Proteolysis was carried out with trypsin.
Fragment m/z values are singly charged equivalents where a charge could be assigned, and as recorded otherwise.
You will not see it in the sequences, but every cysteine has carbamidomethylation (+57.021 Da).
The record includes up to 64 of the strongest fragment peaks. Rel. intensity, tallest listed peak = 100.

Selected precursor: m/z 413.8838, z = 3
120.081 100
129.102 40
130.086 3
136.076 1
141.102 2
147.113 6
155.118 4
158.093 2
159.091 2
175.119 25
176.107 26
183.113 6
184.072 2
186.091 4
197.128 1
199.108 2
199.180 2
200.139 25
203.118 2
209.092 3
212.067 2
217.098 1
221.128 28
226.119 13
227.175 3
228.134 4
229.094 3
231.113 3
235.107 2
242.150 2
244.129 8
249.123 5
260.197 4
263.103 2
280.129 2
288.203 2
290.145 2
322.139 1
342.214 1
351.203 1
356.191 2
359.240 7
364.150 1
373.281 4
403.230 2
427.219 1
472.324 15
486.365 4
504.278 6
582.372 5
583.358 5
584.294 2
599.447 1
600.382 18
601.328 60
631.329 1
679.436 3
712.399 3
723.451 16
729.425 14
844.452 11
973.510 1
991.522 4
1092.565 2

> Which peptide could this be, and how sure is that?
FTFDKPTIDR
Estimated confidence: confident, 99%

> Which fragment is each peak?
120.08  Imm-F
601.33  y5
221.13  a2
175.12  y1
729.43  y6
844.45  y7
244.13  y4-17^2
504.28  y4
249.12  b2
991.52  y8
231.11  b2-18
712.40  y6-17
403.23  y3
158.09  y1-17
263.10  internal FD
235.11  internal FD-28
1092.57  y9
290.15  y2
199.11  internal PT
973.51  y8-18
427.22  internal PTID
364.15  internal TFD

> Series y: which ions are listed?
y1, y2, y3, y4, y5, y6, y7, y8 and y9.